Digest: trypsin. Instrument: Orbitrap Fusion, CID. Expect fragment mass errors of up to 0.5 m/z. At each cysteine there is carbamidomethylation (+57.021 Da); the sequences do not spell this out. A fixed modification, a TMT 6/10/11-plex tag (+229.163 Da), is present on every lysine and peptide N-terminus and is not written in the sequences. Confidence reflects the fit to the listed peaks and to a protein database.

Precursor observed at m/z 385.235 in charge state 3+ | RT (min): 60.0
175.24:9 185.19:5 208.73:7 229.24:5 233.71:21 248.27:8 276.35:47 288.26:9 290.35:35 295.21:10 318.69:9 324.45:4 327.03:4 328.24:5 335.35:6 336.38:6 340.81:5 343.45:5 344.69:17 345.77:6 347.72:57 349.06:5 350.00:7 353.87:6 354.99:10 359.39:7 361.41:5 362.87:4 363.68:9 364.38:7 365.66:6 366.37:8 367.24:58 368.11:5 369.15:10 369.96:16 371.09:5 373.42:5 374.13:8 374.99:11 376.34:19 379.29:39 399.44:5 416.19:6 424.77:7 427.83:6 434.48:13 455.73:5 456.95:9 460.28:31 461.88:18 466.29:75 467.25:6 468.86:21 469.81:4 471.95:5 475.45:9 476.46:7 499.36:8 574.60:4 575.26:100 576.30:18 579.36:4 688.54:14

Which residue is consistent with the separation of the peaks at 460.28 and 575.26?
The step is 114.98; aspartate (D) has residue mass 115.03 and matches it.

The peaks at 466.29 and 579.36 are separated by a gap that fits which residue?
For a gap of 113.07, the match is leucine or isoleucine (L/I), with residue mass 113.08.

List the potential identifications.
1. HVLDATLR [0.99]

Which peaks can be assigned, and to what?
175.24 y1; 233.71 b2²⁺; 288.26 y2; 290.35 b3²⁺; 344.69 y6²⁺; 347.72 b4²⁺; 367.24 b1; 368.11 b1+i; 379.29 parent-H2O³⁺; 460.28 y4; 466.29 b2; 467.25 b2+i; 575.26 y5; 576.30 y5+i; 579.36 b3; 688.54 y6

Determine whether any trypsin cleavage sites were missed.
No.

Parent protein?
Anaphase-promoting complex subunit 1 (PAPYR_3127, A0ABQ8UMV7), residues 516 to 523.

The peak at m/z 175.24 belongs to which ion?
Ion: y1. m/z: 175.24. Corresponds to the last residue (R), charge 1+.

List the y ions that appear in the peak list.
y1, y2, y4, y5 and y6.